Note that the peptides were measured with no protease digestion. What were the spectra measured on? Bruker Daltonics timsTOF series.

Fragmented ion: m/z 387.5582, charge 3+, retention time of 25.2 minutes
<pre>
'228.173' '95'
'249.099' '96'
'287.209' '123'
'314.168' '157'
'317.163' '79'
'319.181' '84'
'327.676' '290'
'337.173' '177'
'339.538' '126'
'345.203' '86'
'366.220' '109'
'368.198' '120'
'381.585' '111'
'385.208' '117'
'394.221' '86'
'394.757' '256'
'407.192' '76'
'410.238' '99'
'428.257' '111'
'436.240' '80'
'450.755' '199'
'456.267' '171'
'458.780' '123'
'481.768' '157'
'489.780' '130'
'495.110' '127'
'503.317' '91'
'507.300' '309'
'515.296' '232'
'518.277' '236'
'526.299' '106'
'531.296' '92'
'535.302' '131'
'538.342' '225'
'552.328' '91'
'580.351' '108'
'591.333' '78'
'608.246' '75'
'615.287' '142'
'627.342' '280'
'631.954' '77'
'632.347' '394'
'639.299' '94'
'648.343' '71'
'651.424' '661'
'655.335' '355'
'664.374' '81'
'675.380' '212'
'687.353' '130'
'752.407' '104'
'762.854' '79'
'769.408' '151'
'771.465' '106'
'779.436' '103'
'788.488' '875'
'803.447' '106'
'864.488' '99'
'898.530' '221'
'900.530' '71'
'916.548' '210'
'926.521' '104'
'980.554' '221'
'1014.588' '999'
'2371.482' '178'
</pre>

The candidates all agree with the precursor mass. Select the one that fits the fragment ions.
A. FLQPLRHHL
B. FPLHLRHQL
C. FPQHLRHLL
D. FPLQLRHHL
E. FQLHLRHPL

Answer: C
Matched b and y ions per candidate: 5 for A, 5 for B, 9 for C, 6 for D and 3 for E.

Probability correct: 99%
Ion assignments: 345.203 a(3) | 394.757 y(6)^2 | 458.780 y(7)^2 | 507.300 y(8)^2 | 515.296 b(8)^2 | 535.302 internal-QHLR | 538.342 y(4) | 651.424 y(5) | 771.465 y(6)-NH3 | 779.436 b(6) | 788.488 y(6) | 916.548 y(7)